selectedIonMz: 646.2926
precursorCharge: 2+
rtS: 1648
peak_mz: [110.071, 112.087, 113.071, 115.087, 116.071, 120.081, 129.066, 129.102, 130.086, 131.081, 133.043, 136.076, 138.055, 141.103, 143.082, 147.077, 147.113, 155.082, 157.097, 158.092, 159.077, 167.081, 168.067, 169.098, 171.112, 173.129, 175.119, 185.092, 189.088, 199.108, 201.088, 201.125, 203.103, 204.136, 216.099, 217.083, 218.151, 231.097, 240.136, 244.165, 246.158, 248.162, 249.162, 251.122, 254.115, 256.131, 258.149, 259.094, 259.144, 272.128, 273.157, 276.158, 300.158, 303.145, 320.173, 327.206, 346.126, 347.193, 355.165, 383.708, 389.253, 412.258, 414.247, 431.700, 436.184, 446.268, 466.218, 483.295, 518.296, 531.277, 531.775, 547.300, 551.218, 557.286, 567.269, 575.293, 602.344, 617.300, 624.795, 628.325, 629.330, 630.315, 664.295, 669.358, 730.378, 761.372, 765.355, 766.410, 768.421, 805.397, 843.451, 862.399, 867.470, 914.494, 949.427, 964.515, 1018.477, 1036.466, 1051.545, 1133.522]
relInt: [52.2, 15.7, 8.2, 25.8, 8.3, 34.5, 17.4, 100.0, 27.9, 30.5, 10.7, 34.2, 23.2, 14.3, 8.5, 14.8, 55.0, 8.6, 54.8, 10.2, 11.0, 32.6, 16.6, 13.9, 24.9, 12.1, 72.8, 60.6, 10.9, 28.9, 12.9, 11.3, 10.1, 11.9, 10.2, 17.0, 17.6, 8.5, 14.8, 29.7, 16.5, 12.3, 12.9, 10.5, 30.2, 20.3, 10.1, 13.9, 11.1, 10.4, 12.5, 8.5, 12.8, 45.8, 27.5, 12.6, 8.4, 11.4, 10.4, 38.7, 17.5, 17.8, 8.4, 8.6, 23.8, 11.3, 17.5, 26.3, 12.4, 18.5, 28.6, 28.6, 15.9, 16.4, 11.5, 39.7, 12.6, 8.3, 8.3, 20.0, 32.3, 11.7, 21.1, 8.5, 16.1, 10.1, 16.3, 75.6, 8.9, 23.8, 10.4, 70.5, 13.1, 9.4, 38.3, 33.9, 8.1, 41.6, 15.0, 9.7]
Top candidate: SAPSSPTLDC[+57.0215]EK
Confidence: 99%
Mods: carbamidomethylation on C10; Chemical formula: C52H86N14O22S; Bond coverage: 10 of 11; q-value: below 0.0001; Protein: Nuclear distribution protein nudE-like 1 (NDEL1, O46480); Taxon: Oryctolagus cuniculus; Observed mass: 1290.571 Da; Residues whose order the peaks leave open: S1-A2
Interpreted peaks: 129.102 = y1-H2O; 130.086 = y1-NH3; 131.081 = a2; 133.043 = immonium C(cam); 147.113 = y1; 159.077 = b2; 254.115 = internal-PSS-H2O; 256.131 = b3; 258.149 = y2-H2O; 272.128 = internal-PSS; 276.158 = y2; 431.700 = y7++; 436.184 = y3; 466.218 = y8-H2O++; 551.218 = y4; 567.269 = y10++; 664.295 = y5; 765.355 = y6; 862.399 = y7; 949.427 = y8; 1036.466 = y9; 1133.522 = y10

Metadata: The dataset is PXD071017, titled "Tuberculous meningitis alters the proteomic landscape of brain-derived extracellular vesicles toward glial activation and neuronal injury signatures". Sample organism: Oryctolagus cuniculus. Brain tissue EVs isolated by differential centrifugation and size exclusion chromatography; SDS solubilization, trypsin/LysC digestion, C18 desalting; nanoLC-MS/MS on Orbitrap Exploris 240, 110 min gradient, label-free. Sample details: material: brain-derived extracellular vesicles. Peptides were generated by digestion with trypsin. The mass spectrometer was Orbitrap Exploris 240.